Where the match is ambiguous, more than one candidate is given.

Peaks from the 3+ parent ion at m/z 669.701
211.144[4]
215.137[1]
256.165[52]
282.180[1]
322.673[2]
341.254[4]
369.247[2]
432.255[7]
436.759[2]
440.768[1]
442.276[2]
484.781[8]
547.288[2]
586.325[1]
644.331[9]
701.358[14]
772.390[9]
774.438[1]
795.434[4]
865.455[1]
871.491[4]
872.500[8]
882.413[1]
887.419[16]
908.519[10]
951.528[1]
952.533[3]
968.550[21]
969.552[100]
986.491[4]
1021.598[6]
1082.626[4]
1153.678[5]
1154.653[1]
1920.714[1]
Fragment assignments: y4 = 432.255, y5 +D = 547.288, y6 +P = 644.331, y6 2+ = 322.673, y7 +G = 701.358, y8 +A = 772.390, y9 +D = 887.419, y10 +V = 986.491, b9 = 795.434, b10 +L = 908.519, b11 +L = 1021.598, b3-NH3 = 282.180
Shortlist: {"IKGDGPLGGLLVDAGPDGTVR": "90%"}
Chemical formula: C87H147N25O29; Calculated mass: 2006.0797 Da; Explained intensity: 27%; Cleavages seen: 9 of 20; Source protein: 33 kDa chaperonin (hslO, B1XJZ5); Protein positions: 68-88; Measured neutral mass: 2006.081 Da

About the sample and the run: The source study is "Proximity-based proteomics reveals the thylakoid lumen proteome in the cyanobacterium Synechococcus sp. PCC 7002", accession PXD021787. Species listed for the study: Synechococcus sp. and Picosynechococcus sp. PCC 7002. Sample details: strain: PCC 7002; material: cells; medium: A+ medium, 37 °C, continuous light; treatment: biotin-phenol 2.5 mM 30 min then H2O2 10 mM 1 min (APEX2 labelling); extract: streptavidin enrichment of biotinylated proteins, on-bead trypsin digest. The digestion used trypsin. MS/MS acquired on Q Exactive HF-X. The software merged each recognised isotope cluster into one peak at charge 1.